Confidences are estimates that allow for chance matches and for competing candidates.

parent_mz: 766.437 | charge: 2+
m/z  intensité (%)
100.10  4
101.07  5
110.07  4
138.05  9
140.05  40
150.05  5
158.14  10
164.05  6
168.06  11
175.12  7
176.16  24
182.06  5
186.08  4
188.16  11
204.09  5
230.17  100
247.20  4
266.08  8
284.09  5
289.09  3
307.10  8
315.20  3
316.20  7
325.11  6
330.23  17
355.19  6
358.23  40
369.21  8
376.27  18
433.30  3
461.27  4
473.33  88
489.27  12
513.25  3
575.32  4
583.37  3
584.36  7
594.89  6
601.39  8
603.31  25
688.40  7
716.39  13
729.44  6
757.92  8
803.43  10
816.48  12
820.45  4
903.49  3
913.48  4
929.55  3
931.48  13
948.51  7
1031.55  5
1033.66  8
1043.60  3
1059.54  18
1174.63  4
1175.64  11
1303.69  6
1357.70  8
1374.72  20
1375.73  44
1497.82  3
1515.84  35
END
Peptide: [+229.1629]-QMNLSQQPK[+229.1629]
Match confidence: high
Modified residues: a TMT 6/10/11-plex tag on the N-terminus and a TMT 6/10/11-plex tag on K9
Elemental formula: C60[13C]8H116N16[15N]2O19S
Explained intensity: 55%
Cleavages seen: 8 of 8
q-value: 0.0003
From protein: non-specific serine/threonine protein kinase (NEMVEDRAFT_v1g216329, A7SRJ0)
Species: Nematostella vectensis
Neutral mass: 1530.859 Da
Labelled peaks:
* 101.07 = imm. Q
* 230.17 = cleaved tag
* 330.23 = a1
* 358.23 = b1
* 376.27 = y1
* 461.27 = a2
* 473.33 = y2
* 489.27 = b2
* 575.32 = a3
* 583.37 = y3-H2O
* 584.36 = y3-NH3
* 601.39 = y3
* 603.31 = b3
* 688.40 = a4
* 716.39 = b4
* 729.44 = y4
* 757.92 = precursor-NH3++
* 803.43 = b5
* 816.48 = y5
* 903.49 = a6
* 913.48 = b6-H2O
* 929.55 = y6
* 931.48 = b6
* 1031.55 = a7
* 1043.60 = y7
* 1059.54 = b7
* 1174.63 = y8

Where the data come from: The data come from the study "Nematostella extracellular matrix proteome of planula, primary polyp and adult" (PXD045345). The specimen is from Nematostella vectensis. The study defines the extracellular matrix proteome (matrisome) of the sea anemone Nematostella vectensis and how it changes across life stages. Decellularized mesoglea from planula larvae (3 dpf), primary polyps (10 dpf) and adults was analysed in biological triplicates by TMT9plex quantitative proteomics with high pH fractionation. Sample conditions: material: decellularized mesoglea (extracellular matrix). Digestion of the proteins employed trypsin. Run on Q Exactive.